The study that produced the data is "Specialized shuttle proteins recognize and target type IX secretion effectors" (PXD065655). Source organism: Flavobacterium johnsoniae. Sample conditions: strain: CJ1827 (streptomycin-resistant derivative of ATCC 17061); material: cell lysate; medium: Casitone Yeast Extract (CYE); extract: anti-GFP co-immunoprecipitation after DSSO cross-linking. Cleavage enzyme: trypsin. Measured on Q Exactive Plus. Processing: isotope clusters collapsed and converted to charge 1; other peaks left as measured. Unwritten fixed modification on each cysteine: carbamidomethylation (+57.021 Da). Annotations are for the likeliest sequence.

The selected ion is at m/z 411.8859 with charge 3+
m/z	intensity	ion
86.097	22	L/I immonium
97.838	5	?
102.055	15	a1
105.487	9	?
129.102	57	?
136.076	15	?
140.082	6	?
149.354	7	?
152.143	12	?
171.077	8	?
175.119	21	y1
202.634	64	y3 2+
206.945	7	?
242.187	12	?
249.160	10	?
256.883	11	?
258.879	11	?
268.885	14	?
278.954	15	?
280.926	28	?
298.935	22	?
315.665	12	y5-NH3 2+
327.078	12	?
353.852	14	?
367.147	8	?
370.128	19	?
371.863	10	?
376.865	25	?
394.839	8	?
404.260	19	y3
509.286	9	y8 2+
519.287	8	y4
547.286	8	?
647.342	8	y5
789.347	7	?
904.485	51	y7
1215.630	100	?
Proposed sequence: ESLKEQDTKR
ID confidence: confident, 99%
Competing matches: nothing close
Elemental formula: C50H88N16O20
Calculated mass: 1232.6361 Da
Mass error: -0.2 ppm
Intensity explained: 33%
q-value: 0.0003
Protein match: SsrA-binding protein (smpB, A5FEB8)
Organism: Flavobacterium johnsoniae